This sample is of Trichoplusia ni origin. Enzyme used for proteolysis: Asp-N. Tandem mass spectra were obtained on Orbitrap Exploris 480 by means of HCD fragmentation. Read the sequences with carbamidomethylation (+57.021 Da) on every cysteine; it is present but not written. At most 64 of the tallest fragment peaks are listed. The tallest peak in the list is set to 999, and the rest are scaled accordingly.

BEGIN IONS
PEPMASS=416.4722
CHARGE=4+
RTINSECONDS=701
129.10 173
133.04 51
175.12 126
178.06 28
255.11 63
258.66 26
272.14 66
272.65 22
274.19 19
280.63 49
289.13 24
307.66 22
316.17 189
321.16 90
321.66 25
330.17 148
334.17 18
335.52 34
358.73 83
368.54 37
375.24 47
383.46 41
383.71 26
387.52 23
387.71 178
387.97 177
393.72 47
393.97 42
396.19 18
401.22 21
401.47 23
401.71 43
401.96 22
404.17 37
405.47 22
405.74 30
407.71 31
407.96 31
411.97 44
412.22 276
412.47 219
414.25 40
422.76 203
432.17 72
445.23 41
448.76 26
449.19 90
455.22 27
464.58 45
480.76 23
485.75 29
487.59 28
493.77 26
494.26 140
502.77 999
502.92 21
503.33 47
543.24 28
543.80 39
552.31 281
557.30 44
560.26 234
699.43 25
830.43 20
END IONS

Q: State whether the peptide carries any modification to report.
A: No modifications to list.

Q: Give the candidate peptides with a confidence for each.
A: DRCKVCQGRKTVR, high

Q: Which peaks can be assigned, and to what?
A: C(cam) immonium (133.04); y1 (175.12); b2-NH3 (255.11); b2 (272.14); y2 (274.19); b4²⁺ (280.63); internal-CK (289.13); b5-H2O²⁺ (321.16); b5²⁺ (330.17); y8³⁺ (335.52); y6²⁺ (358.73); y9³⁺ (368.54); y3 (375.24); b9³⁺ (387.52); y12⁴⁺ (387.71); y12⁴⁺ M+1 (387.97); a3 (404.17); parent-H2O⁴⁺ (411.97); parent-NH3⁴⁺ (412.22); parent-NH3⁴⁺ M+1 (412.47); y7-NH3²⁺ (414.25); y7²⁺ (422.76); b3 (432.17); internal-RCK (445.23); y11³⁺ (464.58); y8-H2O²⁺ (493.77); y8-NH3²⁺ (494.26); y8²⁺ (502.77); y4 (503.33); b4-NH3 (543.24); y9-NH3²⁺ (543.80); y9²⁺ (552.31); b4 (560.26); y6-NH3 (699.43)